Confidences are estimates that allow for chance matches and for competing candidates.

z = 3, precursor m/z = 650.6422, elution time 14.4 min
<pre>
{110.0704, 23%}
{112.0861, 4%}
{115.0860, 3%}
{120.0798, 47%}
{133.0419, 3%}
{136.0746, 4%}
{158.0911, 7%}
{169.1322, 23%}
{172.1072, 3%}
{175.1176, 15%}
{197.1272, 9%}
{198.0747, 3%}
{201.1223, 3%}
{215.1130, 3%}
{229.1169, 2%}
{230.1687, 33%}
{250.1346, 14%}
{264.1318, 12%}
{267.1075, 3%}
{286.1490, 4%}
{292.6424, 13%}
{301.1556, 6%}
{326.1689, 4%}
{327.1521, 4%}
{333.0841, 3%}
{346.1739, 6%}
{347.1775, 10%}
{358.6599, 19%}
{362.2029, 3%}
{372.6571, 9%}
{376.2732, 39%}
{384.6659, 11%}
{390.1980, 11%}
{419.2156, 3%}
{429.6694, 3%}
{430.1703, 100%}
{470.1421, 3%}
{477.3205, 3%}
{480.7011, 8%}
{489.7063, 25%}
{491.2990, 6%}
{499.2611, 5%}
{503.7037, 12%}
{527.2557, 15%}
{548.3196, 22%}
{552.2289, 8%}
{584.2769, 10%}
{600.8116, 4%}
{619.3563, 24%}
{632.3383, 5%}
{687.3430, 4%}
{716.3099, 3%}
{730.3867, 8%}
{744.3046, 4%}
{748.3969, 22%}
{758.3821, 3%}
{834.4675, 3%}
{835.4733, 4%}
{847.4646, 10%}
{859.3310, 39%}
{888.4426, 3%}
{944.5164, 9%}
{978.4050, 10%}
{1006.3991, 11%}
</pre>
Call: [+229.1629]-C[+57.0215]HGC[+57.0215]DFPVEAGDK[+229.1629]
Match confidence: confident, 99%
Could also be: none
Modifications: a TMT 6/10/11-plex tag on the N-terminus, carbamidomethylation on C1, carbamidomethylation on C4 and a TMT 6/10/11-plex tag on K13; Precursor mass error: -6.6 ppm; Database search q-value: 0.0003
Fragment ions: b5^2 at 430.1703 | Imm-F at 120.0798 | b5 at 859.3310 | y1 at 376.2732 | tag ion at 230.1687 | y4 at 619.3563 | int PV-CO at 169.1322 | Imm-H at 110.0704 | y5 at 748.3969 | y3 at 548.3196 | b2 at 527.2557 | b3^2 at 292.6424 | b6^2 at 503.7037 | b2^2 at 264.1318 | b1 at 390.1980 | b6 at 1006.3991 | a6 at 978.4050 | b3 at 584.2769 | y6 at 847.4646 | int PV at 197.1272 | y7 at 944.5164 | b4^2 at 372.6571 | y5-H2O at 730.3867 | b7^2 at 552.2289 | y2 at 491.2990 | a2 at 499.2611 | int PVE at 326.1689 | b4 at 744.3046 | Imm-C(cam) at 133.0419 | int GC[+57.0215]D at 333.0841 | a1 at 362.2029 | a4 at 716.3099 | int VE-CO at 201.1223 | int HGC[+57.0215]D at 470.1421 | int VE at 229.1169

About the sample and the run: Digested with trypsin. Fragmented using HCD.